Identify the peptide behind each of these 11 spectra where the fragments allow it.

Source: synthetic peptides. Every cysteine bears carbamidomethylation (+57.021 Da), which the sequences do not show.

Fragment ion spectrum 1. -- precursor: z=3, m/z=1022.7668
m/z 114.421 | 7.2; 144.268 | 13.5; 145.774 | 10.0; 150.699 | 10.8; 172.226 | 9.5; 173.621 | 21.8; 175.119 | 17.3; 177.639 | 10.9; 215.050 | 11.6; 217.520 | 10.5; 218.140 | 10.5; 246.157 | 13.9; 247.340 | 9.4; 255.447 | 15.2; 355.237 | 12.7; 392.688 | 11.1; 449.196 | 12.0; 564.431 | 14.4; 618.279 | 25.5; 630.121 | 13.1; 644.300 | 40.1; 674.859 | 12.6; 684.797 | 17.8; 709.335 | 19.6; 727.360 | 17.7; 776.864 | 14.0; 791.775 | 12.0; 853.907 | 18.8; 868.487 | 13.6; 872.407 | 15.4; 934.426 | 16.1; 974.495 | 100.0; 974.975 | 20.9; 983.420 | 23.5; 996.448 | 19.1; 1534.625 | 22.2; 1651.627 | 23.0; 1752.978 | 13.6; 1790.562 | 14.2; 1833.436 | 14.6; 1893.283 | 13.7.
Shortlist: unassigned

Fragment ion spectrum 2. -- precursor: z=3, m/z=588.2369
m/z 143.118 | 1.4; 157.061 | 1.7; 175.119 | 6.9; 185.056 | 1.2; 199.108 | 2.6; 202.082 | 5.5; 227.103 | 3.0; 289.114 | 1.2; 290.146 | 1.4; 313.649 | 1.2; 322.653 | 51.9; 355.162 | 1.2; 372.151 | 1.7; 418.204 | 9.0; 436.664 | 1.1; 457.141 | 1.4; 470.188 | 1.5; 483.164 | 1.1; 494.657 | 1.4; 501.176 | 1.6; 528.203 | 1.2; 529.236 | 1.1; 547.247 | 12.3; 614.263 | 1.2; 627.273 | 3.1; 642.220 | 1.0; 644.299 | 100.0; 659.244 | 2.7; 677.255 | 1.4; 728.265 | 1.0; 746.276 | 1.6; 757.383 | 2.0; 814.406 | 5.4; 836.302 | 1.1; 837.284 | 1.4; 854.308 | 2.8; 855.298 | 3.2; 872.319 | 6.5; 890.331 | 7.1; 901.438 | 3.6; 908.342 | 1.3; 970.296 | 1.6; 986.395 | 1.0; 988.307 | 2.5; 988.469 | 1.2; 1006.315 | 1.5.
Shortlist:
1. SNST[Phospho]SSMSSGLPEQDR, probability 40%
2. SNSTSS[Phospho]MSSGLPEQDR, probability 25%
3. SNSTS[Phospho]SMSSGLPEQDR, probability 25%
The site of the modification is ambiguous.
Fragment annotation for the first candidate: y1 175.119; b2-NH3 185.056; PE-CO internal 199.108; b2 202.082; PE internal 227.103; b3 289.114; y2 290.146; y5-H2O++ 313.649; y5++ 322.653; PEQ internal 355.162; b4-H3PO4 372.151; y3 418.204; PEQD internal 470.188; y4-H2O 529.236; y4 547.247; y5-NH3 627.273; y5 644.299; b7-H3PO4 677.255; y6 757.383; y7 814.406; y8 901.438; b10-H3PO4 908.342; b10-H2O 988.307; y9 988.469; b10 1006.315

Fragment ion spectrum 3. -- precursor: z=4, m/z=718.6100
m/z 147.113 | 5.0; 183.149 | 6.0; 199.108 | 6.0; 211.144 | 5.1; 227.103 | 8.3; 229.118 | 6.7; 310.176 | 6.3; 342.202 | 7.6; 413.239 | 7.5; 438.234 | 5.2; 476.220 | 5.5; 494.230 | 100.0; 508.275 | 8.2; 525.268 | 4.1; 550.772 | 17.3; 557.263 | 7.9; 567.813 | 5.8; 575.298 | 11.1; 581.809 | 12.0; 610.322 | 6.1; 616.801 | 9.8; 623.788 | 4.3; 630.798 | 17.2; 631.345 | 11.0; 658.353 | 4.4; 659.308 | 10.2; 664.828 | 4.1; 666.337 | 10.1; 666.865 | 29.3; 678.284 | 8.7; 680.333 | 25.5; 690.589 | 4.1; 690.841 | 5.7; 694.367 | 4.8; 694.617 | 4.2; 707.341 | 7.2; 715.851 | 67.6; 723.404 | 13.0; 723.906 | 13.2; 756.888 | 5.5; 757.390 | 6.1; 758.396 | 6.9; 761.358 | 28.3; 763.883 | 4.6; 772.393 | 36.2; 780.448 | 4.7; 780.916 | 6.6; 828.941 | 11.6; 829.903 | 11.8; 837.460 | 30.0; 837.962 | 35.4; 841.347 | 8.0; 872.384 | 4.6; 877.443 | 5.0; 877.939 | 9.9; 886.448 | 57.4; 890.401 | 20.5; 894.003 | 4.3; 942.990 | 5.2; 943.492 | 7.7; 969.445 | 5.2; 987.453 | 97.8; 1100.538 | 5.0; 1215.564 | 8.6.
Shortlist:
1. LPLT[Phospho]RSHNNFVAILDLPEGEHQYK, probability 50%
2. LPLTRS[Phospho]HNNFVAILDLPEGEHQYK, probability 45%
The site of the modification is ambiguous.
Fragment annotation for the first candidate: y1 147.113; a2 183.149; PE-CO internal 199.108; b2 211.144; PE internal 227.103; LD internal 229.118; y2 310.176; ILD internal 342.202; AILD internal 413.239; y3 438.234; y8++ 494.230; b9-H3PO4++ 508.275; y9++ 550.772; b9++ 557.263; y4 575.298; b10-H3PO4++ 581.809; b10++ 630.798; b11-H3PO4++ 631.345; y11++ 664.828; b12-H3PO4++ 666.865; PEGEHQ internal 678.284; b11++ 680.333; b12-NH3++ 707.341; b12++ 715.851; b13-H3PO4++ 723.404; b13-H3PO4++ M+1 723.906; y13++ 756.888; y13++ M+1 757.390; y6 761.358; b13-NH3++ 763.883; b13++ 772.393; b14++ 828.941; b15-H3PO4++ 837.460; b15-H3PO4++ M+1 837.962; y7-H2O 872.384; b15-H2O++ 877.443; b15-NH3++ 877.939; b15++ 886.448; y7 890.401; b16-H3PO4++ 894.003; b16++ 942.990; b16++ M+1 943.492; y8-H2O 969.445; y8 987.453; y9 1100.538; y10 1215.564

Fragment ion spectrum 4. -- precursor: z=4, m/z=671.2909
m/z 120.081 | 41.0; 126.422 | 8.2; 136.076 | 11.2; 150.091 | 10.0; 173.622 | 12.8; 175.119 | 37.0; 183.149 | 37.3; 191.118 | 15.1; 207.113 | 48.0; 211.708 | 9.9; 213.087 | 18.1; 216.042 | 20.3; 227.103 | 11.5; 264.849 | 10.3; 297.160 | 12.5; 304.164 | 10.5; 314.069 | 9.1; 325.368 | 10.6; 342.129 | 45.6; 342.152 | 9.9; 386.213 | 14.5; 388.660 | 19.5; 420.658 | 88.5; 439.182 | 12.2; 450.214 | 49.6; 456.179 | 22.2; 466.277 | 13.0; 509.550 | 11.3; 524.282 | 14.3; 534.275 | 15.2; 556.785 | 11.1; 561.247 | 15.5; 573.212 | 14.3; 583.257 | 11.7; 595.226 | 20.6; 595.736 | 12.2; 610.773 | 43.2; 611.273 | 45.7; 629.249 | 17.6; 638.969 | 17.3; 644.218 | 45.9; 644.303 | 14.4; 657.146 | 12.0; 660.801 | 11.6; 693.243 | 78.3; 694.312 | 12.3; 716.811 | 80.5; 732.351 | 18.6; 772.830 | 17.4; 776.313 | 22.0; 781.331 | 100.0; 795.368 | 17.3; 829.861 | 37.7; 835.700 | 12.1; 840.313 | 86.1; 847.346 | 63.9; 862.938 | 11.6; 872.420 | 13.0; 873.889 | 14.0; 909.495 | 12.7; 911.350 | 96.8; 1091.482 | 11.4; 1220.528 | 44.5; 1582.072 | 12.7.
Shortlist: no confident match

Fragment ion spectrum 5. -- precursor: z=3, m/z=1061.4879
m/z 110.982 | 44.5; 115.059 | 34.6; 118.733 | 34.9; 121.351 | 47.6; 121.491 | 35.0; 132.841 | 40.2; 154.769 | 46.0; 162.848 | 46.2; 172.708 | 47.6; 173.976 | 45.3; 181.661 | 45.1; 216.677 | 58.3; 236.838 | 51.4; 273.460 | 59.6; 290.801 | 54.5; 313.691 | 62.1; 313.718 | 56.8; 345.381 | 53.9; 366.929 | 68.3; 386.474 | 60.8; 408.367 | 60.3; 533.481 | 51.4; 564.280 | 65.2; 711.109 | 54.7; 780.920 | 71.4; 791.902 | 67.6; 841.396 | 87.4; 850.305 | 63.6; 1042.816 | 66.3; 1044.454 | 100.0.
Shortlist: unassigned

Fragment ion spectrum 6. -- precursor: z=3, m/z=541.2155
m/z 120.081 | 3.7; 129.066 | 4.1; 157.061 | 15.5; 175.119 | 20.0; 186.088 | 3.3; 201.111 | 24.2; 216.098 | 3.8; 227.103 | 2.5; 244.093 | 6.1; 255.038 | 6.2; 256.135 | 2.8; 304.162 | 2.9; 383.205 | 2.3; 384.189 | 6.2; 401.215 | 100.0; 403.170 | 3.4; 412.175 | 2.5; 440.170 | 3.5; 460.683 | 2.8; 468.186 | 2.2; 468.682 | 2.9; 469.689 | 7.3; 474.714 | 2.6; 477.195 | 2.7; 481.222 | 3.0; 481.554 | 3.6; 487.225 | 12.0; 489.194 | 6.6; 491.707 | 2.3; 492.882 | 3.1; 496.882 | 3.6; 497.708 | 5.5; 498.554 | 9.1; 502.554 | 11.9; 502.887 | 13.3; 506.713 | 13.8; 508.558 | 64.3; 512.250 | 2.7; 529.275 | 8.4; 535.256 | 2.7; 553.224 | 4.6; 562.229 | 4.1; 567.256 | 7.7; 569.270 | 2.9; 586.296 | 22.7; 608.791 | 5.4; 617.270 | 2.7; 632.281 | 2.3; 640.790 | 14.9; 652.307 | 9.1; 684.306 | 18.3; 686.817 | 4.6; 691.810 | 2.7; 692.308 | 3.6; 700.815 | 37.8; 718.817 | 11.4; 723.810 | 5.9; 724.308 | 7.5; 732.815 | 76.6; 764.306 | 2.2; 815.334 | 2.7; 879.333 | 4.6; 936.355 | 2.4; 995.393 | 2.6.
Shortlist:
1. SS[Phospho]SFREM[Oxidation]DGQPER, probability 80%
2. S[Phospho]SSFREM[Oxidation]DGQPER, probability 15%
The site of the modification is ambiguous.
Fragment annotation for the first candidate: F immonium 120.081; b2-H3PO4 157.061; y1 175.119; GQ internal 186.088; y3++ 201.111; PE internal 227.103; b3-H3PO4 244.093; b2 255.038; y4-H2O++ 256.135; y2 304.162; y3-H2O 383.205; y3-NH3 384.189; y3 401.215; b7-H3PO4++ 412.175; b8-H3PO4++ 469.689; p-H3PO4+++ 508.558; y4-NH3 512.250; y4 529.275; y9-CH4SO++ 535.256; b10-H3PO4++ 562.229; y9++ 567.256; y5-NH3 569.270; y5 586.296; y10-CH4SO++ 608.791; y10-NH3++ 632.281; y10++ 640.790; y11-CH4SO++ 652.307; y11++ 684.306; y12-H3PO4++ 718.817; b9-H3PO4 995.393

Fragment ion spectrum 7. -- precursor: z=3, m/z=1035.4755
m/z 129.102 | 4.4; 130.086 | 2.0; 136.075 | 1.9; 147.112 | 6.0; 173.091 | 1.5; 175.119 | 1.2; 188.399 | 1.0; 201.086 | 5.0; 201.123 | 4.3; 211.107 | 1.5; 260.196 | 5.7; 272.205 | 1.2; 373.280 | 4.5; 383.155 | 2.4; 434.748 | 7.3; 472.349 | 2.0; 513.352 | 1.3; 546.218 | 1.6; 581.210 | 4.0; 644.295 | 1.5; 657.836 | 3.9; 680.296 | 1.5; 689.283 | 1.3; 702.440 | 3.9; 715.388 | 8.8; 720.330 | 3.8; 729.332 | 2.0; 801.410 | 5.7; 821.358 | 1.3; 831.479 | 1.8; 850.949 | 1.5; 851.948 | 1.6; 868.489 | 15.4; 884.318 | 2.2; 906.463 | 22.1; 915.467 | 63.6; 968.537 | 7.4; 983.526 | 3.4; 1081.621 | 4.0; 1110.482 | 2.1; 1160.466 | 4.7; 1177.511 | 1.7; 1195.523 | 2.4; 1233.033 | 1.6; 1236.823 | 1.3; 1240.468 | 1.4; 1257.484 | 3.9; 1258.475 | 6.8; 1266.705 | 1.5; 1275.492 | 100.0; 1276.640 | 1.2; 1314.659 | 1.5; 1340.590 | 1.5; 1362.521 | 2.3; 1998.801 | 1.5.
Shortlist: no peptide assigned

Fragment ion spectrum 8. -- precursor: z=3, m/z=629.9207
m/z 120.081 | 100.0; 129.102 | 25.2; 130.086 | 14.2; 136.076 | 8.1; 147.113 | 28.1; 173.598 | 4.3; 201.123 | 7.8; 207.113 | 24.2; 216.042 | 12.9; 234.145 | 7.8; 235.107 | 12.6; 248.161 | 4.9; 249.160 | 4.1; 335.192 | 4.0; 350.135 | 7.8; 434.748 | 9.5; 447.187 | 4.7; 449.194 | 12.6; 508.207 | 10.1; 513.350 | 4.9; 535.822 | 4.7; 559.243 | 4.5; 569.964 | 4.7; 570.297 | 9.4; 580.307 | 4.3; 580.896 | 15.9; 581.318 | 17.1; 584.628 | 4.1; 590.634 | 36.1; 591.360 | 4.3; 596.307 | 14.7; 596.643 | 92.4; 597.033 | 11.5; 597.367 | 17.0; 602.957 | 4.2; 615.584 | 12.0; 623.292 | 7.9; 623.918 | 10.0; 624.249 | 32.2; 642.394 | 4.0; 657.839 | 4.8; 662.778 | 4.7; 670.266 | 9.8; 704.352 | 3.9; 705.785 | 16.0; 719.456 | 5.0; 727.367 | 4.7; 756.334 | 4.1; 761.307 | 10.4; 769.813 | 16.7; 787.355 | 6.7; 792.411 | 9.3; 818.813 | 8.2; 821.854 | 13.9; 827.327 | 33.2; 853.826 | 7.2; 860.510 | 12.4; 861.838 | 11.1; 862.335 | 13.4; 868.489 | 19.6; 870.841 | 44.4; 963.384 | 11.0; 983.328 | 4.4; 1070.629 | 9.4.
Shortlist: unidentified

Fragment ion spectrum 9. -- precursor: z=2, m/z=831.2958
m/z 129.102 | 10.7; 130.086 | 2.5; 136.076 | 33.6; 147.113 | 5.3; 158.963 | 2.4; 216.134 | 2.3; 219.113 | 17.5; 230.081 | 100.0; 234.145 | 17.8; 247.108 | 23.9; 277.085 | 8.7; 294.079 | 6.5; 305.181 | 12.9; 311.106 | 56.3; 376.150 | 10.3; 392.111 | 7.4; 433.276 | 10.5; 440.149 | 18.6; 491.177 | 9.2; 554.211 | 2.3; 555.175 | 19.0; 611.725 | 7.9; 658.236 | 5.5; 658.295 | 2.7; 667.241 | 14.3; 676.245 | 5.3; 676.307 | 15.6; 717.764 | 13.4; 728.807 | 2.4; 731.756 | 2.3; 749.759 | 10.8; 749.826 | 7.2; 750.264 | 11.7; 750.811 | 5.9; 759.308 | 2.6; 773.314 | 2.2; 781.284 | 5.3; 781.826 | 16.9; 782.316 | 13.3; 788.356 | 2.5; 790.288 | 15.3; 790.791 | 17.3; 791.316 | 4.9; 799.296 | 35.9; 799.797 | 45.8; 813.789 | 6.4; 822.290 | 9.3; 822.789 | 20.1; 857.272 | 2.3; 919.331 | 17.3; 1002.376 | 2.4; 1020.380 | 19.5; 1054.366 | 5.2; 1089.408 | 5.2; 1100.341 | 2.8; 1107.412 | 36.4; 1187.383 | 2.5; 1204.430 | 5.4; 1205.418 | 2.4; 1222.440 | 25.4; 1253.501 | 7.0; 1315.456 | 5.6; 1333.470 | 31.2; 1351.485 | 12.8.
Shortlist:
1. YM[Oxidation]EDSTY[Phospho]Y[Phospho]KASK, probability 99%
Error: +0.1 ppm
Fragment annotation: y1-H2O 129.102; y1-NH3 130.086; Y immonium 136.076; y1 147.113; y2-H2O 216.134; y2 234.145; b2-CH4SO 247.108; M[Oxidation]E internal 277.085; y3 305.181; b2 311.106; b3-CH4SO 376.150; M[Oxidation]ED internal 392.111; y4 433.276; b3 440.149; b4-CH4SO 491.177; y8++ 554.211; b4 555.175; y9++ 611.725; y5-H2O 658.295; y10-H2O++ 667.241; y10++ 676.245; y5 676.307; y11-CH4SO++ 717.764; y11++ 749.759; y11++ M+1 750.264; p-CH4SO++ 799.296; p-CH4SO++ M+1 799.797; p-H2O++ 822.290; p-NH3++ 822.789; y6 919.331; y7-H2O 1002.376; y7 1020.380; y8-H2O 1089.408; y8 1107.412; y9-H2O 1204.430; y9-NH3 1205.418; y9 1222.440; y10-H2O 1333.470; y10 1351.485

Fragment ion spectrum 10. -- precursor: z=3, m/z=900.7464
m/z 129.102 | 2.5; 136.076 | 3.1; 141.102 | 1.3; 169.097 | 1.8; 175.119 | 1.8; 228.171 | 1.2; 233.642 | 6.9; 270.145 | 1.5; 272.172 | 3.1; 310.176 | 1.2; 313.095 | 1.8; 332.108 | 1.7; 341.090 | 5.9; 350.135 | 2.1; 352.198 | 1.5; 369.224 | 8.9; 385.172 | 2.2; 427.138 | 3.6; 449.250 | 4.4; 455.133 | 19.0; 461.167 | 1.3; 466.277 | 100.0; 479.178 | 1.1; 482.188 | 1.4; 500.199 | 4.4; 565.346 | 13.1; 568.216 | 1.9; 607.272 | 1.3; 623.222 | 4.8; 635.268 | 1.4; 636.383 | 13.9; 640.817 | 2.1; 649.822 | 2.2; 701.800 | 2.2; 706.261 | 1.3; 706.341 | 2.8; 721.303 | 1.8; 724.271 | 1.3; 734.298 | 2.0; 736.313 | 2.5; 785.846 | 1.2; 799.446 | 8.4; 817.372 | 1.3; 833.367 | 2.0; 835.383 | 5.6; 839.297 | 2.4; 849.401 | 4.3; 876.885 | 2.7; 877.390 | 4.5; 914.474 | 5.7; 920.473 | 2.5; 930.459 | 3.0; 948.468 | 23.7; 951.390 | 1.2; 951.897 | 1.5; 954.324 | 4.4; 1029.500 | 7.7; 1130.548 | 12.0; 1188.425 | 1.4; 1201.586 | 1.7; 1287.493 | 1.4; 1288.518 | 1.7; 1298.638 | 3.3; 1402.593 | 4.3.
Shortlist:
1. VKEEGYELPY[Phospho]NPATDDYAVPPPR, probability 99%
Error: +0.6 ppm
Fragment annotation: Y immonium 136.076; PA-CO internal 141.102; PA internal 169.097; y1 175.119; b2 228.171; y4++ 233.642; PAT internal 270.145; y2 272.172; PY[Phospho]-CO internal 313.095; TDD internal 332.108; PY[Phospho] internal 341.090; EGY internal 350.135; y3-NH3 352.198; y3 369.224; PATD internal 385.172; y4-NH3 449.250; PY[Phospho]N internal 455.133; y4 466.277; EEGY internal 479.178; PATDD internal 500.199; y5 565.346; LPY[Phospho]N internal 568.216; PY[Phospho]NPA internal 623.222; y6 636.383; y12-H2O++ 640.817; y12++ 649.822; b11++ 701.800; b6 706.341; PY[Phospho]NPAT internal 724.271; b13++ 785.846; y7 799.446; b7-H2O 817.372; b7 835.383; y15++ 876.885; y15++ M+1 877.390; y8 914.474; a8 920.473; b8-H2O 930.459; b8 948.468; b16++ 951.390; b16++ M+1 951.897; y9 1029.500; y10 1130.548; y11 1201.586; y12 1298.638; b11 1402.593

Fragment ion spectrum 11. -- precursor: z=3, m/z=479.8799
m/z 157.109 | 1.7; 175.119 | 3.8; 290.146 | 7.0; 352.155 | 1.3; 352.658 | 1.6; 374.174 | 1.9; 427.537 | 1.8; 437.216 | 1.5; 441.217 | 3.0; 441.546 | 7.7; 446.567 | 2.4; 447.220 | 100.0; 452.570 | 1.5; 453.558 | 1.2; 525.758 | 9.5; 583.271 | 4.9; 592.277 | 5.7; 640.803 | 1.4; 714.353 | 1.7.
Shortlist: unidentified